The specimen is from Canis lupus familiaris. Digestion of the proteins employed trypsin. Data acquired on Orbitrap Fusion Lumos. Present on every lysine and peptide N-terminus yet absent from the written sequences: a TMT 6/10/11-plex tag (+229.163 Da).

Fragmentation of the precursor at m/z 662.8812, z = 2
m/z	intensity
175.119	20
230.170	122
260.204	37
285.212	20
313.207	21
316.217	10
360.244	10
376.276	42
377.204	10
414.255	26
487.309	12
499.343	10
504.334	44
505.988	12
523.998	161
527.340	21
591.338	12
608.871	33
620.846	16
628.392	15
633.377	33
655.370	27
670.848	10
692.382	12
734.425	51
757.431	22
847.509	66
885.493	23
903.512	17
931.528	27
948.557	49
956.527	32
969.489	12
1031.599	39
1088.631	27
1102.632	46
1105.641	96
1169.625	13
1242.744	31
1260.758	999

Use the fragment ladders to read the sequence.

Precursor m/z 662.8812, charge 2+, neutral mass 1323.748 Da.

We read the y series from the C-terminus, starting from water plus a proton (19.018):
y1 376.276: +357.258 = K(+229.16)
y2 504.334: +128.058 = Q
y3 633.377: +129.043 = E
y4 734.425: +101.048 = T
y5 847.509: +113.084 = L/I
y6 948.557: +101.048 = T
Intact peptide (MH+) less the final y ion: 376.20 = M(+15.99) with the terminal +229.16

Reading the b ions from the N-terminus, with a proton (1.007) as the start:
b1 377.204: +376.197 = M(+15.99) with the terminal +229.16
b3 591.338: +214.134 = a mass that would fit L/I + T
b4 692.382: +101.044 = T
Spacing between the final b ion and MH+ minus water: 614.36 = unidentified residues

Calculated mass 1323.747 Da; matched peptide M[Oxidation]TITEQK. These steps cannot tell L from I.

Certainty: confident
Fragment ions: y1 (376.276), y2 (504.334), y3 (633.377), y4 (734.425), y5 (847.509), y6 (948.557), b1 (377.204), b3 (591.338), b4 (692.382), y2-NH3 (487.309), y6-NH3 (931.528), b2-CH4SO (414.255), b3-CH4SO (527.340), b4-CH4SO (628.392), b5-CH4SO (757.431), b6-CH4SO (885.493), tag ion (230.170)